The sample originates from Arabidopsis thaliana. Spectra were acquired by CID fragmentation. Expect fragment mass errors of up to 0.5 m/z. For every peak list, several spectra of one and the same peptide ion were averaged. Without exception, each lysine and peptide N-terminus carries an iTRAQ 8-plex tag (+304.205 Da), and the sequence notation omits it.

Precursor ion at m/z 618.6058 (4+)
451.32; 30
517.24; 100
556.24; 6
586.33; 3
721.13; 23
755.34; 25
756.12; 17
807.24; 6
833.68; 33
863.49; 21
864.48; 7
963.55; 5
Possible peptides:
1. WAMLGVAGMLLPEVFTK, probability 90%
Formula: C102[13C]14H187N25[15N]2O27S2
Calculated mass: 2470.3942 Da
Share of listed intensity explained: 78%
Bonds covered: 5 of 16
Protein: Chlorophyll a-b binding protein 4, chloroplastic (LHCA4, P27521)
Protein's organism: Arabidopsis thaliana
Residues whose order the peaks leave open: W1-L4, G8-T16
Peak identities: 451.32: y1 | 517.24: b7(2+) | 755.34: y11(2+) | 833.68: y13(2+) | 863.49: b5 | 864.48: b5 isotope